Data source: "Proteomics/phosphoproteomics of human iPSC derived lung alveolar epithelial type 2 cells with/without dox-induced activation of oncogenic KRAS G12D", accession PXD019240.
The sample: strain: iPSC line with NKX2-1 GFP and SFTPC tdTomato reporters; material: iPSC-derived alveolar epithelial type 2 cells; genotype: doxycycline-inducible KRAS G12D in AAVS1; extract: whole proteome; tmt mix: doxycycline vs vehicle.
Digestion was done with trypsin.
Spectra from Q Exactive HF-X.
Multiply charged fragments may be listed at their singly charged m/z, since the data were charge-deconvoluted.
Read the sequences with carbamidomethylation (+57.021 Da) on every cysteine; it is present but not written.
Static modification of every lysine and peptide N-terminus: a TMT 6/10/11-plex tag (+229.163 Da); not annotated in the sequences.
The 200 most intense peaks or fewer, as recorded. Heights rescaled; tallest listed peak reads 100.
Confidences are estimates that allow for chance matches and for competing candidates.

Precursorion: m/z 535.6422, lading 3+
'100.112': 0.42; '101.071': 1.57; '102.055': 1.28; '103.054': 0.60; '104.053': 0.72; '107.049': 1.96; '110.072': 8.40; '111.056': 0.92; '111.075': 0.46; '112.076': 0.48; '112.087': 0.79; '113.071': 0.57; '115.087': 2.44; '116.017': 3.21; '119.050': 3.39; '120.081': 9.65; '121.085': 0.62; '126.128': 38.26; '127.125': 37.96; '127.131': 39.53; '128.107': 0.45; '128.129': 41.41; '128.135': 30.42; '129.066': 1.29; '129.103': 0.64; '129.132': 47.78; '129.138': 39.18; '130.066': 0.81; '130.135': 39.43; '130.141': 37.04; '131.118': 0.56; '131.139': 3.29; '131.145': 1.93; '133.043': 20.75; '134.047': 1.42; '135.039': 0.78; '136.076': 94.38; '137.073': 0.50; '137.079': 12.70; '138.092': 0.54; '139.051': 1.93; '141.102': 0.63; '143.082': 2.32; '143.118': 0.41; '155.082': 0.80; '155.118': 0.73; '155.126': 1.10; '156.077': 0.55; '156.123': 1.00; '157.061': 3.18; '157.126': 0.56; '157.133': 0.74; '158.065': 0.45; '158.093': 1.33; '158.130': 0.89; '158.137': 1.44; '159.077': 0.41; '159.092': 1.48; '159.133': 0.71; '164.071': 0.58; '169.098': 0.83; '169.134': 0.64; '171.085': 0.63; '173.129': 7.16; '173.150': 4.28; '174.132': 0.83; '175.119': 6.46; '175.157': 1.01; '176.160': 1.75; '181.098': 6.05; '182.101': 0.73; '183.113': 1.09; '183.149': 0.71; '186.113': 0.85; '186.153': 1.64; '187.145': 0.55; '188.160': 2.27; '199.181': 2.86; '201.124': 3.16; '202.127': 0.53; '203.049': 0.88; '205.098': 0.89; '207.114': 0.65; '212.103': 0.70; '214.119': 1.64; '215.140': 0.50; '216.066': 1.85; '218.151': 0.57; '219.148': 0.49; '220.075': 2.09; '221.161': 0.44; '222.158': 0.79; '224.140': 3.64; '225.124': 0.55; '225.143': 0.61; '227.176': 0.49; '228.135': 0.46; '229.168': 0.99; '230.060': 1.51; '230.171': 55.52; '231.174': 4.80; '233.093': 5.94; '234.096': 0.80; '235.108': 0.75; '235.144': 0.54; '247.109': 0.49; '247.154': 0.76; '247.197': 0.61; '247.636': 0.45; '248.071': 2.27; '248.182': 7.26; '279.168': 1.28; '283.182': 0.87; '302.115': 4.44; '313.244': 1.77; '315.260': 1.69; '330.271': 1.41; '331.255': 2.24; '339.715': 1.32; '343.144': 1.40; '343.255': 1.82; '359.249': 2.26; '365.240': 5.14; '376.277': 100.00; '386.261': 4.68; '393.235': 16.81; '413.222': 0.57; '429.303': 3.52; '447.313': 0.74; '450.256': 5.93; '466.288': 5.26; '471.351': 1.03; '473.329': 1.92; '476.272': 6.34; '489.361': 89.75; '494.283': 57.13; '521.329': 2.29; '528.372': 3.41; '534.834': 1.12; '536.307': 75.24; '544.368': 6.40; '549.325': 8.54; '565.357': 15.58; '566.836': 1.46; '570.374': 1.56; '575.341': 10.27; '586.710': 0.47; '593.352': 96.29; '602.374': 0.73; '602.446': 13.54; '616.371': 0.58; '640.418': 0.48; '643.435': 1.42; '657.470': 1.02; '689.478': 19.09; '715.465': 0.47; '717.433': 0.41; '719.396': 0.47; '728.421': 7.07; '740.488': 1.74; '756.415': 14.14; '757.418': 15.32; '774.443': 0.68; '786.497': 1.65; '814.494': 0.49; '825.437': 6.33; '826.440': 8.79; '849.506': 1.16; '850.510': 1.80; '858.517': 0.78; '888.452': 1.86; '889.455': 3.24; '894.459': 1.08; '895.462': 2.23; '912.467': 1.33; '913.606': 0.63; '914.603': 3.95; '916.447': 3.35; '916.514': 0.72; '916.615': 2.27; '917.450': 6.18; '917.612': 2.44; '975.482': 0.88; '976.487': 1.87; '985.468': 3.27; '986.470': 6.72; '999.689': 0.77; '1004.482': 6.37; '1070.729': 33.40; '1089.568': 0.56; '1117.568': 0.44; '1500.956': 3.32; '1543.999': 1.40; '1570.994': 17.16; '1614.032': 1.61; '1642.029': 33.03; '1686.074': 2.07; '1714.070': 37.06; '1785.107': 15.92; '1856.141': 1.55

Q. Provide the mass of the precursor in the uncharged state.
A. That works out to 1603.905 Da: (m/z − 1.00728) × 3.

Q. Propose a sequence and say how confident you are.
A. YTVYCSLIK
Assignment confidence: 99%

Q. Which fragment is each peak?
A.
y1: 376.277
y2: 489.361
y3: 602.446
y4: 689.478
y5: 849.506
b1: 393.235
b2: 494.283
b3: 593.352
b4: 756.415
b5: 916.447
y1-NH3: 359.249
y2-H2O: 471.351
b2-H2O: 476.272
b3-H2O: 575.341
b6-H2O: 985.468
a1: 365.240
a2: 466.288
a3: 565.357
a4: 728.421
a5: 888.452
internal TV-CO: 173.129
internal TV-H2O: 183.113
internal LI-CO: 199.181
internal TV: 201.124
internal CS-CO: 220.075
internal LI: 227.176
internal CS-H2O: 230.060
internal CS: 248.071
imm. C(cam): 133.043
imm. Y: 136.076
cleaved tag: 230.171
reporter ion: 126.128
reporter ion: 127.125
reporter ion: 127.131
reporter ion: 128.129
reporter ion: 128.135
reporter ion: 129.132
reporter ion: 129.138
reporter ion: 130.135
reporter ion: 130.141
reporter ion: 131.139
reporter ion: 131.145
imm. C(cam) 13C: 134.047
imm. Y 13C: 137.079
internal TV-CO 13C: 174.132
internal TV 13C: 202.127
cleaved tag 13C: 231.174

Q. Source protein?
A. Eukaryotic translation initiation factor 3 subunit M (EIF3M, Q7L2H7), residues 121 to 129.

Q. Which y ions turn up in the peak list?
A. y1, y2, y3, y4 and y5.